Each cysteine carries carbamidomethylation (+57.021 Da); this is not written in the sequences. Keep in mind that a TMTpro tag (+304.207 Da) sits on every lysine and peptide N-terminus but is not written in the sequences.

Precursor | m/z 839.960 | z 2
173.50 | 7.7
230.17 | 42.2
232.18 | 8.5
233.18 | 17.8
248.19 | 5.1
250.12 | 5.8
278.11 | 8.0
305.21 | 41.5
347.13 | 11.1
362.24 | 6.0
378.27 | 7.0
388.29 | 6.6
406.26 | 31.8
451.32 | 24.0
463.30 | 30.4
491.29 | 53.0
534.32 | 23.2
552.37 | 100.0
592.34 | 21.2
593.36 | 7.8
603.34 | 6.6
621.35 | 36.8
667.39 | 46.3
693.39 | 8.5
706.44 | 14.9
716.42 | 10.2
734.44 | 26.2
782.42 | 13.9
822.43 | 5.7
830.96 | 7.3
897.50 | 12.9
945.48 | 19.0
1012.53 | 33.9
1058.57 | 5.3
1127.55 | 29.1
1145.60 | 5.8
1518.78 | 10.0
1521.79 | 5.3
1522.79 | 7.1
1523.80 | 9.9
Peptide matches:
1) TQSIYDDTK (0.99)
Theoretical neutral mass: 1677.9071 Da; Explained intensity: 65%; Bonds covered: 8 of 8; Observed mass: 1677.905 Da
Fragment matches: 451.32 -> y1, 552.37 -> y2, 667.39 -> y3, 782.42 -> y4, 945.48 -> y5, 1058.57 -> y6, 1145.60 -> y7, 406.26 -> b1, 534.32 -> b2, 621.35 -> b3, 734.44 -> b4, 897.50 -> b5, 1012.53 -> b6, 1127.55 -> b7, 603.34 -> b3-H2O, 716.42 -> b4-H2O, 378.27 -> a1, 593.36 -> a3, 706.44 -> a4, 830.96 -> precursor-H2O++, 305.21 -> whole tag

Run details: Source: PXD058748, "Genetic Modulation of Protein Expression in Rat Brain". Organism: Rattus norvegicus. Brain proteomes of two parental rat strains and 29 HXB/BXH recombinant inbred strains were profiled by TMT-based proteomics to map genetic regulation of protein expression. Runs are fractions of pooled TMT-labelled samples, so individual strains are mixed within each run. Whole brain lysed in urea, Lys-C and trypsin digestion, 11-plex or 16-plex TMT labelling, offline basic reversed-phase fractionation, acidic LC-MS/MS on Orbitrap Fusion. Sample conditions: material: whole brain. Digested with trypsin. The spectra come from Orbitrap Fusion, and fragmentation was by HCD.